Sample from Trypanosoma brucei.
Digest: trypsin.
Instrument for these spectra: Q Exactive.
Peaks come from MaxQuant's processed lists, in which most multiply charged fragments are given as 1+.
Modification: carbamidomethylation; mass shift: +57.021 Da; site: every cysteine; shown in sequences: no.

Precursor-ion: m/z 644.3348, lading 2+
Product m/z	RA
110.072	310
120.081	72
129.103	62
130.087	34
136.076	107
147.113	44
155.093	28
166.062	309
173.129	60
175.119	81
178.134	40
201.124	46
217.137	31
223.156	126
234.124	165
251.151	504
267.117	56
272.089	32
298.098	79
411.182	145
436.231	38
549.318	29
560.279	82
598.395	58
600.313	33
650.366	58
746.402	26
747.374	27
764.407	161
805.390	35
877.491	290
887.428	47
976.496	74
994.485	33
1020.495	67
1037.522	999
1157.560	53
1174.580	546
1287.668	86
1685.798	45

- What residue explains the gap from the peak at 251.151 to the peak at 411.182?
  The gap equals 160.031 and corresponds to cysteine (C) with carbamidomethylation, which has a residue mass of 160.031.

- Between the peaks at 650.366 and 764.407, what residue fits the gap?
  Subtraction gives 114.041, which matches the residue mass of asparagine (N) (114.043).

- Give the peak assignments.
  110.07 → imm(H)
120.08 → imm(F)
175.12 → y1
223.16 → a2
251.15 → b2
298.10 → internal-HC
411.18 → b3
436.23 → y3
549.32 → y4
650.37 → y5
746.40 → y6-H2O
747.37 → y6-NH3
764.41 → y6
877.49 → y7
1020.50 → y8-NH3
1037.52 → y8
1157.56 → y9-NH3
1174.58 → y9
1287.67 → p

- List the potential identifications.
  * IHCLNTLFNR (confidence 99%)

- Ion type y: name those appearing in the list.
  y1, y3, y4, y5, y6, y7, y8 and y9.

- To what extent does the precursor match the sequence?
  Error -0.3 ppm vs. calculated m/z 644.3350.

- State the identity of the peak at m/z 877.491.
  That's y7 at m/z 877.491, in other words the last 7 residues (LNTLFNR), charge 1+.